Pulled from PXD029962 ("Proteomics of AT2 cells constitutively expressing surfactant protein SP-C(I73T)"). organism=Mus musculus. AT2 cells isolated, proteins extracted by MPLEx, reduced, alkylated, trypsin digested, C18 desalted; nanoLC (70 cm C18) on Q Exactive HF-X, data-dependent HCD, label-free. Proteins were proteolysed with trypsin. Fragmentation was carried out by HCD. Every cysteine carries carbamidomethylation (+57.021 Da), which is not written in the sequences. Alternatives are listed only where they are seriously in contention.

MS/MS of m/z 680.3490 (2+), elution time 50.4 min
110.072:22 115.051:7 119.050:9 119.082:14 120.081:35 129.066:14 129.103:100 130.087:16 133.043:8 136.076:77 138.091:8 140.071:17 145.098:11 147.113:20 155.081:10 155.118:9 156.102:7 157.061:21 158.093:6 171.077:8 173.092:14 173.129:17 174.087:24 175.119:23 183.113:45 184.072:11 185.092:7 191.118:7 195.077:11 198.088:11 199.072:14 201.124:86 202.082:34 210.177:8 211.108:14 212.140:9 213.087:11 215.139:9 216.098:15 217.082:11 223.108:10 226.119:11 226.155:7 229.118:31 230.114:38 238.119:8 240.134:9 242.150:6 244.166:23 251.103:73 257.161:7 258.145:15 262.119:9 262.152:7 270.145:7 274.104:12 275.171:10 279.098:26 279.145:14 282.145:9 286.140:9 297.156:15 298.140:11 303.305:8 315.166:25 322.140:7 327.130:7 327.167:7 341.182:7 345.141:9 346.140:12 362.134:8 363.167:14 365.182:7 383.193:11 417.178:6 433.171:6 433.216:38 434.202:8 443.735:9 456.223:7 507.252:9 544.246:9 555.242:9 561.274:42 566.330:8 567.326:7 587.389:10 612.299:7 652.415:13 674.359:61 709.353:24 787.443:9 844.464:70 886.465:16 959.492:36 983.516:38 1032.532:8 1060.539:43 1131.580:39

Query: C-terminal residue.
That is arginine (R).

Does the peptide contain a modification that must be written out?
None.

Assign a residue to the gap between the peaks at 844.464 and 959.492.
The gap amounts to 115.028; the matching residue is aspartate (D) at residue mass 115.027.

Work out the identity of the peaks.
158.093 -> y1-NH3+, 175.119 -> y1+, 201.124 -> a2+, 211.108 -> b2-H2O+, 229.118 -> b2+, 262.152 -> y2+, 274.104 -> TDG internal, 282.145 -> b3-H2O+, 286.140 -> DGL internal, 345.141 -> ATDG internal, 383.193 -> b4-H2O+, 433.216 -> y4+, 544.246 -> y5-NH3+, 555.242 -> b6-H2O+, 561.274 -> y5+, 674.359 -> y6+, 787.443 -> y7+, 844.464 -> y8+, 959.492 -> y9+, 1060.539 -> y10+, 1131.580 -> y11+

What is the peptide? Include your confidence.
* EVATDGLLQGNSR, probability 99%

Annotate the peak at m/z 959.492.
m/z 959.492 is y9+: the last 9 residues (DGLLQGNSR), charge 1+.

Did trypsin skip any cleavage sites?
Zero.